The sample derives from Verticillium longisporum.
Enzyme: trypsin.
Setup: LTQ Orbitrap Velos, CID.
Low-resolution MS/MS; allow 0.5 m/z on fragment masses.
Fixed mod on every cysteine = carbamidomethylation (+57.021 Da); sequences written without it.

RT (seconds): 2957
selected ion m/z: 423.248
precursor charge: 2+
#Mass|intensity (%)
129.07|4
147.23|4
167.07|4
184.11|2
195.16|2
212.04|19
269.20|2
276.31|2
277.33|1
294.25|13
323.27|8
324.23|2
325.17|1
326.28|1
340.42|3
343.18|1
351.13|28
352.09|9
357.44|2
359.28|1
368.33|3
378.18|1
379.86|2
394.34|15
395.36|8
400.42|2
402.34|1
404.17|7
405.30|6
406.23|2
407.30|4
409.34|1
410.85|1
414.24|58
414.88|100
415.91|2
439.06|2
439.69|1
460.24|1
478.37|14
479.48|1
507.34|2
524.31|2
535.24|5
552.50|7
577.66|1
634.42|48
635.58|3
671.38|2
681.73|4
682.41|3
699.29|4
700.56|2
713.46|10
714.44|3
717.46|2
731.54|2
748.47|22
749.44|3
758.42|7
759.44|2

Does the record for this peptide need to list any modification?
No, there is none to report.

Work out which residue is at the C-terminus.
Lysine [K].

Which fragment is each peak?
129.07 (y1-18), 147.23 (y1), 212.04 (b2), 269.20 (b3), 294.25 (y2), 351.13 (b4-17), 352.09 (b4-17 M+1), 368.33 (b4), 407.30 (y3), 414.24 (prec-18(2+)), 478.37 (y4), 479.48 (y4 M+1), 535.24 (b6-17), 634.42 (y6), 635.58 (y6 M+1), 671.38 (a7), 682.41 (b7-17), 699.29 (b7), 731.54 (y7-17), 748.47 (y7), 749.44 (y7 M+1)

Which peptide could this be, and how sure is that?
PNGVAIFK
Confidence: firm, 99%
Also possible: nothing close

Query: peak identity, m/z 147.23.
The signal at m/z 147.23 corresponds to y1, namely the last residue (K), charge 1+.

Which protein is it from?
Peptidoglycan-N-acetylglucosamine deacetylase like protein (HYQ45_001952, A0A8I3AWS4), residues 36 to 43 (shared; other genes: 3).

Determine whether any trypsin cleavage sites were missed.
No.